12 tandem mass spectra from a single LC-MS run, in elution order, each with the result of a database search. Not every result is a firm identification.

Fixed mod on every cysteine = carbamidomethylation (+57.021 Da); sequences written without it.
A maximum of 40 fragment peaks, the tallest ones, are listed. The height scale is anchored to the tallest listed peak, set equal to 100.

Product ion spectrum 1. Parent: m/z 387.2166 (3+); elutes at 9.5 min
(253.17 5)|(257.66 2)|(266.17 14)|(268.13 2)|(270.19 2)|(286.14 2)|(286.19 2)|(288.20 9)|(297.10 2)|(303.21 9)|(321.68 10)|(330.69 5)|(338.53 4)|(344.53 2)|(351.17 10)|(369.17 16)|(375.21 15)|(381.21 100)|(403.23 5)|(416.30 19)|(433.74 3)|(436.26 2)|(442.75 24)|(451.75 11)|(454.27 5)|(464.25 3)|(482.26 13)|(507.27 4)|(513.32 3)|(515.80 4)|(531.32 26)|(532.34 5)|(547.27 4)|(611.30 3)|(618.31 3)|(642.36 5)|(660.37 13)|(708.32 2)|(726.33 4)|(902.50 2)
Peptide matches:
- EKELEDLRK | near certain, 99%
Modified residues: none | Theoretical neutral mass: 1158.6245 Da | Matched intensity: 77% | Backbone bonds with an ion: 7 of 8 | Measured neutral mass: 1158.628 Da
Peak identities:
  381.21 prec-H2O³⁺
  531.32 y4
  442.75 y7-H2O²⁺
  416.30 y3
  369.17 b3-H2O
  266.17 y4²⁺
  482.26 b4-H2O
  660.37 y5
  451.75 y7²⁺
  321.68 y5-H2O²⁺
  303.21 y2
  330.69 y5²⁺
  642.36 y5-H2O
  726.33 b6-H2O
  507.27 b8²⁺
  515.80 y8²⁺
  513.32 y4-H2O
  611.30 b5-H2O
  286.19 y2-NH3
  270.19 int LR
  902.50 y7

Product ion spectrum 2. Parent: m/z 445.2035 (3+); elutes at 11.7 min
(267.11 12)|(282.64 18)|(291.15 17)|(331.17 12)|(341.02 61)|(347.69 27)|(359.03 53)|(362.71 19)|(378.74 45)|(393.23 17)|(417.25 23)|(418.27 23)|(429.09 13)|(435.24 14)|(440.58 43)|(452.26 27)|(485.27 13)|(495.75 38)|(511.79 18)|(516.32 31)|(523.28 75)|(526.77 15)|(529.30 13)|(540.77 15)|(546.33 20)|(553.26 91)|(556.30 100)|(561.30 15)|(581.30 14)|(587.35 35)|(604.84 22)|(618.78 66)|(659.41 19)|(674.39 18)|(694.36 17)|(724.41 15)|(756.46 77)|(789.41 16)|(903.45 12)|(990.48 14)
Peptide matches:
- AEHGPSASGM(+15.99)AFR | toss-up, 60%
Measured neutral mass: 1332.589 Da
Peak identities:
  393.23 y3

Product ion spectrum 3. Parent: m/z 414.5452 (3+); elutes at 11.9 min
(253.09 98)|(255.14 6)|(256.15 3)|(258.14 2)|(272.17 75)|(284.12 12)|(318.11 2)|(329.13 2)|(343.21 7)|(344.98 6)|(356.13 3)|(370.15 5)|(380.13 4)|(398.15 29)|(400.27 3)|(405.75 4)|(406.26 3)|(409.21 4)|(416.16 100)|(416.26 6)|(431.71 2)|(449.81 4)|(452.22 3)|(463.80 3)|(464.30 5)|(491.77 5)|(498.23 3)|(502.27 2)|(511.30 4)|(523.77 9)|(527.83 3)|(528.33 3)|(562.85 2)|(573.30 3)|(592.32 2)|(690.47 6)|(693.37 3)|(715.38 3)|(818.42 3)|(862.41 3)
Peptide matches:
- (-17.03)-QQGKPEAMLEK | toss-up, 60%
Measured neutral mass: 1240.614 Da
Peak identities:
  409.21 y7²⁺
  573.30 y5-H2O
  502.27 y4-H2O
  258.14 y2-H2O

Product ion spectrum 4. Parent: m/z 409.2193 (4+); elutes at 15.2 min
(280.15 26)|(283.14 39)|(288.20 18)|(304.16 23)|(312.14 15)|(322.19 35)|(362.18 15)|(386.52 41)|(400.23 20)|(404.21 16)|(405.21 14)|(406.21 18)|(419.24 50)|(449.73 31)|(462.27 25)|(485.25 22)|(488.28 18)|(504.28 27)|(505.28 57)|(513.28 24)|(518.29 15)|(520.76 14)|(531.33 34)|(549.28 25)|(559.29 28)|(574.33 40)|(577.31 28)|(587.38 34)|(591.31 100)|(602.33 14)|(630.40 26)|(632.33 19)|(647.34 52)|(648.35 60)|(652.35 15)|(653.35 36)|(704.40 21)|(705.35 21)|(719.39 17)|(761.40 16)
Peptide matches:
- QIHTLANHAAGTPFR | very likely, 90%
Modified residues: none | Theoretical neutral mass: 1632.8485 Da | Matched intensity: 27% | Backbone bonds with an ion: 5 of 14 | Measured neutral mass: 1632.848 Da
Peak identities:
  648.35 y6
  419.24 y3
  322.19 y2
  449.73 b8-NH3²⁺
  577.31 y5
  549.28 b11-NH3²⁺
  485.25 b9-NH3²⁺
  719.39 y7
  761.40 b7-NH3
  362.18 b3-NH3
  520.76 b10-NH3²⁺

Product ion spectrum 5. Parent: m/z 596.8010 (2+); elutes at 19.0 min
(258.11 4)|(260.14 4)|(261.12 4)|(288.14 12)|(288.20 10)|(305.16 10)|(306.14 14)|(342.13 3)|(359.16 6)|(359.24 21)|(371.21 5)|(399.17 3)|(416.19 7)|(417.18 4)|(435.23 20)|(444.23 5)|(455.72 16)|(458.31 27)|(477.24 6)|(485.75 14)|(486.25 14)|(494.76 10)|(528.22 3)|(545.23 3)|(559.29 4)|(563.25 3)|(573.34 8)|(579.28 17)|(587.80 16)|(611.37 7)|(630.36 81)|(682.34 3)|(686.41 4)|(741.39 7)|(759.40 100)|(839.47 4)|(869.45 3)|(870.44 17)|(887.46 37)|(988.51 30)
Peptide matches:
- GFTQEGDVALR | near certain, 99%
Modified residues: none | Theoretical neutral mass: 1191.5884 Da | Matched intensity: 84% | Backbone bonds with an ion: 8 of 10 | Measured neutral mass: 1191.587 Da
Peak identities:
  759.40 y7
  630.36 y6
  887.46 y8
  988.51 y9
  458.31 y4
  359.24 y3
  435.23 y8-H2O²⁺
  870.44 y8-NH3
  587.80 prec-H2O²⁺
  486.25 y9-NH3²⁺
  306.14 b3
  485.75 y9-H2O²⁺
  288.14 b3-H2O
  288.20 y2
  494.76 y9²⁺
  573.34 y5
  741.39 y7-H2O
  416.19 b4-H2O
  359.16 int TQE
  444.23 y8²⁺
  559.29 y10-H2O²⁺
  258.11 int QE
  417.18 b4-NH3
  563.25 b5
  545.23 b5-H2O
  869.45 y8-H2O

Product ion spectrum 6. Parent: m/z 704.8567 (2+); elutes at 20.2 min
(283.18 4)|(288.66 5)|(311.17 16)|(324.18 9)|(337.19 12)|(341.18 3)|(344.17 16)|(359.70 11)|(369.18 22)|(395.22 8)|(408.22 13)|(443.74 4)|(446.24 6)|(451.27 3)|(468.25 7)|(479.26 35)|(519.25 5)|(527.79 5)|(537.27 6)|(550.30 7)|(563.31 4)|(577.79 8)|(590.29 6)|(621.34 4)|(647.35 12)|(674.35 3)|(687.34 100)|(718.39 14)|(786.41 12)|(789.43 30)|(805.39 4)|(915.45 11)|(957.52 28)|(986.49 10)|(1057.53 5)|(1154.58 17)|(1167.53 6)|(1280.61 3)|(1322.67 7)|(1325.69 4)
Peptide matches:
- KLNEMVYQMPR | toss-up, 60%
Measured neutral mass: 1407.699 Da
Peak identities:
  468.25 b4-NH3
  1167.53 y9
  1280.61 y10

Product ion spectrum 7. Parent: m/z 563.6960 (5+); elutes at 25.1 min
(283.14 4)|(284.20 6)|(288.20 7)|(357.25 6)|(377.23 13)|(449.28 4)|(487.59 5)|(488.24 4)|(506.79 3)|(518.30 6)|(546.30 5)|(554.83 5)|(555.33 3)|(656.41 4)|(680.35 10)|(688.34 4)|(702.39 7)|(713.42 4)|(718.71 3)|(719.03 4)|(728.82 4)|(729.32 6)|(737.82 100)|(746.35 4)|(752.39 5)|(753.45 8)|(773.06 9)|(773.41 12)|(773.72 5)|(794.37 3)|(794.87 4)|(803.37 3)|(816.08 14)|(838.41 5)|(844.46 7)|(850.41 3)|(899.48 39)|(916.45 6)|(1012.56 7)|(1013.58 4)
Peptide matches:
- VVAVEYDPNRTANIALLHYADGEKR | very likely, 90%
Modified residues: none | Theoretical neutral mass: 2813.4460 Da | Matched intensity: 10% | Backbone bonds with an ion: 5 of 24 | Measured neutral mass: 2813.444 Da
Peak identities:
  816.08 y21³⁺
  773.06 y20³⁺
  838.41 y7
  488.24 y8²⁺
  718.71 y19³⁺

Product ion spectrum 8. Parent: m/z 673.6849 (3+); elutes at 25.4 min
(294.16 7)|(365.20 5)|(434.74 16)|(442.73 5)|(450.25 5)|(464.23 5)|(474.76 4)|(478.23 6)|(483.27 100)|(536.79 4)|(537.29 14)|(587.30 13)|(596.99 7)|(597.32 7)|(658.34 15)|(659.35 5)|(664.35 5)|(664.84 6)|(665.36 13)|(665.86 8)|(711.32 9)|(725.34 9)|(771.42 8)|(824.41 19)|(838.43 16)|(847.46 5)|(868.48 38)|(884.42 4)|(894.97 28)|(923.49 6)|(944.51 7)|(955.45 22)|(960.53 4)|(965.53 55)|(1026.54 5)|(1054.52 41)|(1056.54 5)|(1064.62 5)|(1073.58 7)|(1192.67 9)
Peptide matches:
- MVLSMQHGAVPPLAHFQR | near certain, 99%
Modified residues: none | Theoretical neutral mass: 2018.0342 Da | Matched intensity: 76% | Backbone bonds with an ion: 13 of 17 | Measured neutral mass: 2018.033 Da
Peak identities:
  483.27 y8²⁺
  965.53 y8
  1054.52 b10
  868.48 y7
  894.97 y16²⁺
  955.45 b9
  838.43 y15²⁺
  434.74 y7²⁺
  658.34 y5
  665.36 y12²⁺
  587.30 y4
  1192.67 y11
  771.42 y6
  294.16 y4²⁺
  944.51 y17²⁺
  478.23 b9²⁺
  1064.62 y9
  365.20 int HGAV
  450.25 y3
  884.42 b8
  474.76 y8-NH3²⁺

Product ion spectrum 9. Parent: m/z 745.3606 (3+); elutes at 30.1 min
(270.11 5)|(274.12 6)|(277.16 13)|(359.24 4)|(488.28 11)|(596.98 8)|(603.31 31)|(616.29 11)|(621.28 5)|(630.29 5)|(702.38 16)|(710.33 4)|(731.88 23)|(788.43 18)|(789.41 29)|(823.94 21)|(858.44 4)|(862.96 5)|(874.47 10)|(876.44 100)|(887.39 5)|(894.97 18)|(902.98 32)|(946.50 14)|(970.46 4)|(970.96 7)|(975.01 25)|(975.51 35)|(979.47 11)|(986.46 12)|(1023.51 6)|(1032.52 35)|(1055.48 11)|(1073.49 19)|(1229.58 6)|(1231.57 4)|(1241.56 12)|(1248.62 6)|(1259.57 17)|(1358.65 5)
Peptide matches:
- YLESAGHEVSWVSSVDEALR | near certain, 99%
Modified residues: none | Theoretical neutral mass: 2233.0651 Da | Matched intensity: 61% | Backbone bonds with an ion: 12 of 19 | Measured neutral mass: 2233.060 Da
Peak identities:
  876.44 y8
  975.51 y9
  603.31 y5
  789.41 y7
  1073.49 b10
  1259.57 b11
  702.38 y6
  277.16 b2
  986.46 b9
  1241.56 b11-H2O
  1055.48 b10-H2O
  488.28 y4
  979.47 y18²⁺
  970.96 y18-NH3²⁺
  1248.62 y11
  274.12 int SW
  887.39 b8
  1358.65 b12
  621.28 b6
  630.29 b11²⁺
  359.24 y3
  970.46 y18-H2O²⁺
  858.44 y8-H2O
  1231.57 a11

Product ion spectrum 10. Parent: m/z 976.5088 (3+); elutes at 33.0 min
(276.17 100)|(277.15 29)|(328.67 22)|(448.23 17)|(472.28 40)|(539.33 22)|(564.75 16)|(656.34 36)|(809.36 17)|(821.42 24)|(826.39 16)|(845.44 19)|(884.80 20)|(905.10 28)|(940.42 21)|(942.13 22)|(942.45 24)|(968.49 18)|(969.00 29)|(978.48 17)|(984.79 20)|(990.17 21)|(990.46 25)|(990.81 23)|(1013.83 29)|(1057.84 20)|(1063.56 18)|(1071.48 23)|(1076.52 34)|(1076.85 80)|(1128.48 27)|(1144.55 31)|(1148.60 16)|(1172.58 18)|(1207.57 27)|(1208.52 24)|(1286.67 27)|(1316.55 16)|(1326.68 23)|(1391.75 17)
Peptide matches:
- YLVQEIGREPTPEEIAEKMELPLDK | toss-up, 60%
Measured neutral mass: 2926.505 Da
Peak identities:
  472.28 y4
  277.15 b2
  1286.67 b11
  845.44 y7

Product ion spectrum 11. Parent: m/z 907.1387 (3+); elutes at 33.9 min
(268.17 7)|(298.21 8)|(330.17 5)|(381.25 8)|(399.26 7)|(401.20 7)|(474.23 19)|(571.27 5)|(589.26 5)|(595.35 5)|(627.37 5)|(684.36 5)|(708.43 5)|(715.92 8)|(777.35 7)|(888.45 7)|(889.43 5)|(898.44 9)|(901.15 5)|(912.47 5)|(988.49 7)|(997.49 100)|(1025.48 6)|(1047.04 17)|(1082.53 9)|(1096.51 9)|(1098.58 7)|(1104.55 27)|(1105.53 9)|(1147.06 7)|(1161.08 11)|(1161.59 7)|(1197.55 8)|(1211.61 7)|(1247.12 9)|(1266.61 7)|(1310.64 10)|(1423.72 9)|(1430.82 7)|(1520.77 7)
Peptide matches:
- ILATLDVPTSGEVLLDGHSLVDSPDR | near certain, 99%
Modified residues: none | Theoretical neutral mass: 2718.4076 Da | Matched intensity: 75% | Backbone bonds with an ion: 15 of 25 | Measured neutral mass: 2718.394 Da
Peak identities:
  997.49 y19²⁺
  1104.55 y21²⁺
  474.23 y4
  1047.04 y20²⁺
  1161.08 y22²⁺
  1310.64 y12
  898.44 y17²⁺
  1247.12 y24²⁺
  1082.53 y10
  1423.72 y13
  1197.55 y11
  381.25 b4-H2O
  298.21 b3
  1211.61 y23²⁺
  401.20 y7²⁺
  988.49 y19-H2O²⁺
  399.26 b4
  888.45 y8
  889.43 y17-H2O²⁺
  571.27 int PTSGEV
  901.15 prec-H2O³⁺
  708.43 b7-H2O
  330.17 int TLD
  627.37 b6
  589.26 y5

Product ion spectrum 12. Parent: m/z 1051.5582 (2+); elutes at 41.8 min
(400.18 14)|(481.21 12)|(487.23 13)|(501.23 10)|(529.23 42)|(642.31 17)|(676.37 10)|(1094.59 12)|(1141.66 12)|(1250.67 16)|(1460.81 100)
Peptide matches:
- NVDAEIPLGVFSAITGVSGAGK | very likely, 90%
Modified residues: none | Theoretical neutral mass: 2101.1055 Da | Matched intensity: 86% | Backbone bonds with an ion: 6 of 21 | Measured neutral mass: 2101.102 Da
Peak identities:
  1460.81 y16
  529.23 b5
  642.31 b6
  1250.67 y14
  400.18 b4
  1094.59 y12
  501.23 a5
  676.37 y8

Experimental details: The specimen is from Myxococcus xanthus DK 1622. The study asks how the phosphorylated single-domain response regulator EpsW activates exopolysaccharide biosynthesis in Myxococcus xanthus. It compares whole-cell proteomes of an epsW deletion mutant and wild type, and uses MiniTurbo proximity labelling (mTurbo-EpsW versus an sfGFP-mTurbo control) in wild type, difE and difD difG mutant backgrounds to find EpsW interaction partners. Experimental condition: strain: DK1622 background; material: cells. For digestion, trypsin was used. Fragmentation was carried out by HCD, with Orbitrap Exploris 480 as the instrument.